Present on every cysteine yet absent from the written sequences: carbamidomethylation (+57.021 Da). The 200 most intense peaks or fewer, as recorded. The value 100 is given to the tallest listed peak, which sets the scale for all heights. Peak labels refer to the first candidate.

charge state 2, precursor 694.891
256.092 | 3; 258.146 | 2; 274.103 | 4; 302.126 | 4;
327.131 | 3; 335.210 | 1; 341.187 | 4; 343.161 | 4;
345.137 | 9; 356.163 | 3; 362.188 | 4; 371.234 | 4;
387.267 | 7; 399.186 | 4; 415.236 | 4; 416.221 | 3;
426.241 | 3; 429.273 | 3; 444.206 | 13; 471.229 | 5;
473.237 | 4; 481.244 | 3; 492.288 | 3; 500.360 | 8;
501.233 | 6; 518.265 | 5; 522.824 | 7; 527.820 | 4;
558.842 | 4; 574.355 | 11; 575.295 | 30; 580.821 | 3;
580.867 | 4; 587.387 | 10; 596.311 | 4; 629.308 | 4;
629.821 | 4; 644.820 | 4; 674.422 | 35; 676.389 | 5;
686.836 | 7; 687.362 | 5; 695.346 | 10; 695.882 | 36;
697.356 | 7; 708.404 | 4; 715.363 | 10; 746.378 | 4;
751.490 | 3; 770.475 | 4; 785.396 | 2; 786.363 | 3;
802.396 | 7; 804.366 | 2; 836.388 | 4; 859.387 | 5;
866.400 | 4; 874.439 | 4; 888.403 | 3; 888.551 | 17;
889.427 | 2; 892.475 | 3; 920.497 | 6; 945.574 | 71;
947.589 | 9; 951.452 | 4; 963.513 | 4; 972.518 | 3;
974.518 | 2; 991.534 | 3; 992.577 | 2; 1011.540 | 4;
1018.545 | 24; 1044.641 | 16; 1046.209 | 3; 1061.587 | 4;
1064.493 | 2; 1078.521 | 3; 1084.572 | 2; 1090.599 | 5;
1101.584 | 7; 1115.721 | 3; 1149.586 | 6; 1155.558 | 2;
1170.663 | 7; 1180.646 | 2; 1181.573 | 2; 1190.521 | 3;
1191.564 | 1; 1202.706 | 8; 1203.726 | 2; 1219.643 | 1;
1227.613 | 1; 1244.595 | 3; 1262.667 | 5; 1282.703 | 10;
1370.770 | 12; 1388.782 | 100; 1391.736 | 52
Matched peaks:
| m/z | ion |
|---|---|
| 387.267 | y3 +VLR |
| 500.360 | y4 +L |
| 587.387 | y5 +S |
| 674.422 | y6 +S |
| 888.551 | y7 +K(hib) |
| 945.574 | y8 +G |
| 1044.641 | y9 +V |
| 522.824 | y9(2+) |
| 1202.706 | y11 +SA |
| 274.103 | b3 +GES |
| 345.137 | b4 +A |
| 444.206 | b5 +V |
| 501.233 | b6 +G |
| 715.363 | b7 +K(hib) |
| 802.396 | b8 +S |
| 889.427 | b9 +S |
| 1101.584 | b11 +LV |
| 256.092 | b3-H2O |
| 327.131 | b4-H2O |
| 697.356 | b7-H2O |
| 473.237 | a6 |
| 687.362 | a7 |
| 1388.782 | p |
| 258.146 | internal-SAV |
ID: GESAVGK(hib)SSLVLR (90%)
Modified residues: hydroxyisobutyrylation on K7
Theoretical neutral mass: 1387.7671 Da
Explained intensity: 46%
Termini: one end was not made by the enzyme

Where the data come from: The sample derives from Mus musculus. Experimental condition: material: kidney. Cleaved with trypsin. Acquisition was done on timsTOF Pro. Charge deconvolution was applied to those fragments whose charge was readable.